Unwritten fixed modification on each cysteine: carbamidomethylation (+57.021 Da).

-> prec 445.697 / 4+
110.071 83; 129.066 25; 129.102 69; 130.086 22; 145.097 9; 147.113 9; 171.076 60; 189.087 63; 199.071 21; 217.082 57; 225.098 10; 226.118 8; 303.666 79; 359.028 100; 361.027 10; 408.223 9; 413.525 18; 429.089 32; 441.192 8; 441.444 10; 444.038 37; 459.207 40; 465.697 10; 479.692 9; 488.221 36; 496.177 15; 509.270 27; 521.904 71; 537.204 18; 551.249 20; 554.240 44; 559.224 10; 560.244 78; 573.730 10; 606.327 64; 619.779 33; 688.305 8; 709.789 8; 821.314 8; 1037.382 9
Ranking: {"TDTSHHDQDHPTFNK": "99%"}
Modifications: none; Calculated mass: 1778.7608 Da; Intensity explained: 68%; Cleavages seen: 11 of 14; Organism: Homo sapiens; Stretches of unproven order: D7-D9, F13-N14
Peaks accounted for: imm(H) = 110.071; y1-H2O = 129.102; y1-NH3 = 130.086; y1 = 147.113; a2 = 189.087; b2-H2O = 199.071; b2 = 217.082; internal SH = 225.098; y5++ = 303.666; y3 = 408.223; y10+++ = 413.525; p-H2O++++ = 441.192; p-NH3++++ = 441.444; y11+++ = 459.207; y12+++ = 488.221; internal HDQD = 496.177; y4 = 509.270; y13+++ = 521.904; y9++ = 551.249; y14+++ = 560.244; y5 = 606.327; y10++ = 619.779; y11++ = 688.305; b9 = 1037.382

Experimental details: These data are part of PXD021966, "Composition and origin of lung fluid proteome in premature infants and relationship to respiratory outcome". Organism(s): Homo sapiens. Sample conditions: material: tracheal aspirate; clinical group: intubated premature infant with lung injury. Protease used: trypsin. Peptides were fragmented with HCD and the spectra were recorded on Q Exactive.